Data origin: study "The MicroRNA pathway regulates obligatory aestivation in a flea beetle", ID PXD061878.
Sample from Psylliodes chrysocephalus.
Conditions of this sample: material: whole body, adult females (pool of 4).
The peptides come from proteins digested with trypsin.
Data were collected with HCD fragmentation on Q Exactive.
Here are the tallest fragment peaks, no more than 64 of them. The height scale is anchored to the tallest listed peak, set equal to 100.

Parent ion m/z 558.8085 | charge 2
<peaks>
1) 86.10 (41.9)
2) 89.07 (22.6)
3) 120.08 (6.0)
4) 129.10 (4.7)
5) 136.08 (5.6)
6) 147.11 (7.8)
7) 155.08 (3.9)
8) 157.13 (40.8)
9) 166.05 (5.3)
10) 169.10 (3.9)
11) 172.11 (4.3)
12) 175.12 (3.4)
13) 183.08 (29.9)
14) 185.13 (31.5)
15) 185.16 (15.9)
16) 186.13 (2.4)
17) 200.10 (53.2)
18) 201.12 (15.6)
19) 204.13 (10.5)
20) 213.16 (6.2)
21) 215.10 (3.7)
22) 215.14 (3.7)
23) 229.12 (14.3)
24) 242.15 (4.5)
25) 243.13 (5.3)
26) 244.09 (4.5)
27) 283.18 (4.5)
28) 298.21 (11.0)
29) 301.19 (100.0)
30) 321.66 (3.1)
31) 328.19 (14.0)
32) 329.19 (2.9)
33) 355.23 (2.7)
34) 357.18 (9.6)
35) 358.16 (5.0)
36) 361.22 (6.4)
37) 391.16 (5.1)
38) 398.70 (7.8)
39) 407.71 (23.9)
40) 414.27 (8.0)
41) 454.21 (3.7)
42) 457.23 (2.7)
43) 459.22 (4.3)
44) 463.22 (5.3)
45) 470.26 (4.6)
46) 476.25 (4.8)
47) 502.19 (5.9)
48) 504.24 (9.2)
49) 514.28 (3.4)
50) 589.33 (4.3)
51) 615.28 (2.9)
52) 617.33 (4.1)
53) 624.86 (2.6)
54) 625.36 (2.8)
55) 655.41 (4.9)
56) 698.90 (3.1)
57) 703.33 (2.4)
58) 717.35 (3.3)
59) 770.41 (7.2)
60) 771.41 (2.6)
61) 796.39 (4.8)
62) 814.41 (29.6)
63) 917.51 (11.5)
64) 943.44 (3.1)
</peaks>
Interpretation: AQFN[+0.9840]GALIPGK
Match probability: 0.95
PTMs: deamidation on N4
Formula: C51H81N13O15
Monoisotopic mass: 1115.5975 Da
Explained intensity: 60%
Backbone bonds with an ion: 6 of 10
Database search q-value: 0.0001
Residues the ladder does not order: A1-Q2, F3-N4, G5-L7
Annotated peaks: imm. L/I = 86.10, imm. F = 120.08, y1-H2O = 129.10, y1 = 147.11, int(PG) = 155.08, int(AL-CO) = 157.13, a2 = 172.11, b2-NH3 = 183.08, int(AL) = 185.13, int(AL) 13C = 186.13, b2 = 200.10, y2 = 204.13, int(GAL) = 242.15, int(N[+0.9840]GA) = 244.09, y3-H2O = 283.18, int(ALI) = 298.21, y3 = 301.19, int(GALI) = 355.23, int(N[+0.9840]GAL) = 357.18, int(QFN[+0.9840]) = 391.16, y4 = 414.27, b5-NH3 = 502.19, y7 = 655.41, b7 = 703.33, y9 = 917.51